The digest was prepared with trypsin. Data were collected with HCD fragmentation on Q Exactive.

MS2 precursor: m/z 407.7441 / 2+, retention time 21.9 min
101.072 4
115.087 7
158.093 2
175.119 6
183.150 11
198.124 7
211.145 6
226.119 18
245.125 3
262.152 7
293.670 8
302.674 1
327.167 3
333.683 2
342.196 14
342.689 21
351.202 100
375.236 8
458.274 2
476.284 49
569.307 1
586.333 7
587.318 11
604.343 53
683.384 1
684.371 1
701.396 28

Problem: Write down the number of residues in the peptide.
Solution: The peptide has 7 residues.

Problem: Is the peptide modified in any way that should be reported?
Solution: None to report.

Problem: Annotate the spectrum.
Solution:
175.12 y1
262.15 y2
375.24 y3
476.28 y4
604.34 y5
302.67 y5 2+
701.40 y6
351.20 y6 2+
211.15 b2
158.09 y1-NH3
245.13 y2-NH3
458.27 y4-H2O
586.33 y5-H2O
587.32 y5-NH3
293.67 y5-H2O 2+
683.38 y6-H2O
684.37 y6-NH3
342.20 y6-H2O 2+
342.69 y6-NH3 2+
183.15 a2
198.12 int PQ-CO
226.12 int PQ
327.17 int PQT
101.07 imm. Q

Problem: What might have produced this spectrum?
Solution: LPQTLSR
Estimated probability: 0.99
Lower-ranked matches: -